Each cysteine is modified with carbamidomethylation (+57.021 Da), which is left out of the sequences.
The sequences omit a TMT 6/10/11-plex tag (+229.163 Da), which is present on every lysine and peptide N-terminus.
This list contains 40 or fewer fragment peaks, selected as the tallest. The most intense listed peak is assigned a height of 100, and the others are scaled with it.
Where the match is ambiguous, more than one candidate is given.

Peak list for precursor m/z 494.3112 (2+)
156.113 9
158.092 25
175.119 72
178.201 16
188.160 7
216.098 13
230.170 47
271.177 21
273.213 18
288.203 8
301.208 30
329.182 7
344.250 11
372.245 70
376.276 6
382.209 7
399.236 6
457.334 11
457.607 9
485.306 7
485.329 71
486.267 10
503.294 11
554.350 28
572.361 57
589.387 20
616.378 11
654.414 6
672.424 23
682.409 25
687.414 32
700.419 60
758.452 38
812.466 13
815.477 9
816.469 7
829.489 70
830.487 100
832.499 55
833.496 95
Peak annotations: 158.092 y1-NH3, 175.119 y1, 216.098 internal-SQ, 230.170 whole tag, 271.177 y2-NH3, 273.213 a1, 288.203 y2, 301.208 b1, 329.182 internal-ISQ, 344.250 a2, 372.245 b2, 399.236 y3-NH3, 457.334 a3, 485.306 precursor-H2O++, 485.329 b3, 486.267 y4-NH3, 503.294 y4, 554.350 b4-H2O, 572.361 b4, 616.378 y5, 672.424 a5, 682.409 b5-H2O, 687.414 y6, 700.419 b5
Peptide candidates:
1. AAISQLR (high)
Modified residues: only the fixed ones; Molecular formula: C40[13C]4H79N12[15N]O12; Calculated mass: 986.6076 Da; Matched intensity: 59%; Cleavages seen: 6 of 6; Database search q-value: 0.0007; Measured neutral mass: 986.608 Da

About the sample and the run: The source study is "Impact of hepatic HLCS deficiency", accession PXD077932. The sample derives from Mus musculus. The sample: run type: fraction series; material: liver; genotype: Hlcs floxed; time: 24 h fasted; tmt mix: eGFP-injected control and iCre-injected Hlcs liver knockout; fraction: 2. Protein cleavage by trypsin. The peptide ions were fragmented by HCD; the mass spectrometer was Orbitrap Fusion Lumos.